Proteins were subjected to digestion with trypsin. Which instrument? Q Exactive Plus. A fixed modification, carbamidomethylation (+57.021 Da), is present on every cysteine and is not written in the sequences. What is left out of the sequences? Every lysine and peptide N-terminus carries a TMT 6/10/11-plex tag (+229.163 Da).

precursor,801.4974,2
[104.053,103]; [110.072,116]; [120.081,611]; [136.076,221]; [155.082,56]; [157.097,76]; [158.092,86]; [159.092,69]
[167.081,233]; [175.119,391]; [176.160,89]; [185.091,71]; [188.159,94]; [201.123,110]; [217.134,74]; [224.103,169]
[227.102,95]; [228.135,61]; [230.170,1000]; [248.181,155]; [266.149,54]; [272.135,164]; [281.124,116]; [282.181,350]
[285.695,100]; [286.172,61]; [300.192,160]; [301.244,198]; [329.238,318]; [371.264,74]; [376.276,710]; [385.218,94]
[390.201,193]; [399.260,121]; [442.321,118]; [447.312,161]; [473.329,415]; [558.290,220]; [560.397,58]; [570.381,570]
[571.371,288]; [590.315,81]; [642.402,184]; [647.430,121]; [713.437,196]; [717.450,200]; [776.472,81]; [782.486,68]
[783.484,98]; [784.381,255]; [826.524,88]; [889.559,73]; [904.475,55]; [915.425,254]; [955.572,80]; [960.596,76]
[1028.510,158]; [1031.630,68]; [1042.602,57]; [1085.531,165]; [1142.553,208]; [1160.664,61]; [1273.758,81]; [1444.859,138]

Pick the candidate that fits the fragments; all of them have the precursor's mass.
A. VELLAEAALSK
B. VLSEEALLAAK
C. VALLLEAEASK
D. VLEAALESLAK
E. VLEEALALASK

(D)
Matched b and y ions by option: 7 for A, 6 for B, 3 for C, 18 for D and 9 for E.

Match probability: 0.99
Peak assignments: 230.170 (whole tag), 301.244 (a1), 329.238 (b1), 376.276 (y1), 442.321 (b2), 447.312 (y2), 560.397 (y3), 571.371 (b3), 642.402 (b4), 647.430 (y4), 713.437 (b5), 776.472 (y5), 826.524 (b6), 889.559 (y6), 955.572 (b7), 960.596 (y7), 1031.630 (y8), 1042.602 (b8), 1160.664 (y9), 1273.758 (y10)